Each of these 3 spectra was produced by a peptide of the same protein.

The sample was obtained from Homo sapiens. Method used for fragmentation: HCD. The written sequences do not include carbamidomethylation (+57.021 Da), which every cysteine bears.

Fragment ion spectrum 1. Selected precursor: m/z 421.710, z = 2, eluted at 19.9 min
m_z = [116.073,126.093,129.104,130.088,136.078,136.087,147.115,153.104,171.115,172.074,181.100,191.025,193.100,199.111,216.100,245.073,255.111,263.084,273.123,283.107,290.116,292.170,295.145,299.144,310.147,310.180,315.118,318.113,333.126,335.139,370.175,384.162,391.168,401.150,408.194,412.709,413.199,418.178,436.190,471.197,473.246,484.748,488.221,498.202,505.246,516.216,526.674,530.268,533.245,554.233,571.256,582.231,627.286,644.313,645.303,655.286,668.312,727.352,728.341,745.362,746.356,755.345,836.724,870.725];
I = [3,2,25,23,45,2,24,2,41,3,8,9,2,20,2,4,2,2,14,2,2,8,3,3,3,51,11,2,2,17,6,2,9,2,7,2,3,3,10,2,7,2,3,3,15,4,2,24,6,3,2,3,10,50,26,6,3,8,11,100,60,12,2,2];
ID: PTNGYYK
Assignment confidence: 0.99
Lower-ranked matches: n/a
Explained peaks: y1 147.115 | y2 310.180 | y3 473.246 | y4 530.268 | y5 644.313 | y6 745.362 | b2 199.111 | b4 370.175 | b5 533.245 | y1-H2O 129.104 | y1-NH3 130.088 | y2-H2O 292.170 | y5-NH3 627.286 | y6-H2O 727.352 | y6-NH3 728.341 | b2-H2O 181.100 | b3-H2O 295.145 | b5-NH3 516.216 | a2 171.115 | a5 505.246 | p-H2O(2+) 412.709 | p-NH3(2+) 413.199 | internal-NG 172.074 | internal-TN 216.100 | internal-TNG-H2O 255.111 | internal-TNG 273.123 | internal-NGY 335.139 | internal-GYY 384.162 | internal-TNGY 436.190 | internal-NGYY 498.202 | Imm-Y 136.078

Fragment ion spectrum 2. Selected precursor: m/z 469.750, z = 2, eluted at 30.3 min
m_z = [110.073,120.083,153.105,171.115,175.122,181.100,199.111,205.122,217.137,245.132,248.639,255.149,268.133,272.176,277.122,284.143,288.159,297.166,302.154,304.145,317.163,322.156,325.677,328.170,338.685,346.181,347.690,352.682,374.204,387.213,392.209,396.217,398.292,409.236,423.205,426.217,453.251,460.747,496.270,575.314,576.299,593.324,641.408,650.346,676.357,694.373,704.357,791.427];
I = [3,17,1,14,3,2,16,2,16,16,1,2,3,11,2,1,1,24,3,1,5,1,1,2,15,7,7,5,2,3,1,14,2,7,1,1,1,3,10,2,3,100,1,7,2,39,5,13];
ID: FPTPSHPR
Assignment confidence: 0.99
Lower-ranked matches: n/a
Explained peaks: y1 175.122 | y2 272.176 | y3 409.236 | y4 496.270 | y4(2+) 248.639 | y5 593.324 | y5(2+) 297.166 | y6 694.373 | y6(2+) 347.690 | y7 791.427 | y7(2+) 396.217 | b2 245.132 | b3 346.181 | y2-NH3 255.149 | y3-NH3 392.209 | y5-H2O 575.314 | y5-NH3 576.299 | y5-H2O(2+) 288.159 | y6-H2O 676.357 | y6-H2O(2+) 338.685 | y7-H2O(2+) 387.213 | b3-H2O 328.170 | a2 217.137 | p-H2O(2+) 460.747 | internal-PT-CO 171.115 | internal-PT-H2O 181.100 | internal-PT 199.111 | internal-PSH-H2O 304.145 | internal-PSH 322.156 | internal-TPSH 423.205 | Imm-H 110.073 | Imm-F 120.083

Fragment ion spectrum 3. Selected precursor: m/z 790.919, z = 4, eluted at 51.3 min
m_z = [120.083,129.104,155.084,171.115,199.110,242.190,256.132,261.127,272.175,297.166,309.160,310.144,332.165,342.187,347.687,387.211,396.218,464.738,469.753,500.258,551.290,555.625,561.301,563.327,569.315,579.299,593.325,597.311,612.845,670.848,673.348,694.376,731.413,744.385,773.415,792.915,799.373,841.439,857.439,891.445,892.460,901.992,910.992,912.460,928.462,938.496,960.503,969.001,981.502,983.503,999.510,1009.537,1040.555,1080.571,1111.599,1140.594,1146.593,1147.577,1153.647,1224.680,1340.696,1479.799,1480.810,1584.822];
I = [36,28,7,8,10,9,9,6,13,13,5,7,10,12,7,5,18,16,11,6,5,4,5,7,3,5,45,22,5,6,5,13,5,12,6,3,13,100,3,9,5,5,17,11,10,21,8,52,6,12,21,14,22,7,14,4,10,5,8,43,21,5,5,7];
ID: IKPTSFGPPDLAPGTPPFPYAAFPTPSHPR
Assignment confidence: 0.99
Lower-ranked matches: n/a
Explained peaks: y2 272.175 | y5 593.325 | y5(2+) 297.166 | y6 694.376 | y6(2+) 347.687 | y7(2+) 396.218 | y8 938.496 | y8(2+) 469.753 | y9 1009.537 | y10 1080.571 | y12 1340.696 | y12(2+) 670.848 | y13(2+) 744.385 | y14 1584.822 | y14(2+) 792.915 | y15(2+) 841.439 | y15(3+) 561.301 | y18(2+) 969.001 | b2 242.190 | b7 731.413 | b10 1040.555 | b11 1153.647 | b12 1224.680 | b12(2+) 612.845 | b15 1479.799 | b18(2+) 910.992 | y7-H2O 773.415 | y7-H2O(2+) 387.211 | b18-H2O(2+) 901.992 | internal-GP 155.084 | internal-PT-CO 171.115 | internal-PT 199.110 | internal-PGT 256.132 | internal-PY 261.127 | internal-PPD 310.144 | internal-PYA 332.165 | internal-PPF 342.187 | internal-PDLAPG 551.290 | internal-PGTPPF 597.311 | internal-PPFPYA 673.348 | Imm-F 120.083 | b15 M+1 1480.810

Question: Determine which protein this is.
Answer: Kin of IRRE-like protein 2 (KIRREL2, Q6UWL6).

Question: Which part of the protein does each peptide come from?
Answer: PTNGYYK (599-605), IKPTSFGPPDLAPGTPPFPYAAFPTPSHPR (674-703), FPTPSHPR (696-703).

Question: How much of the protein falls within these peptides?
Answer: Covered: 37 of 708 residues = 5%.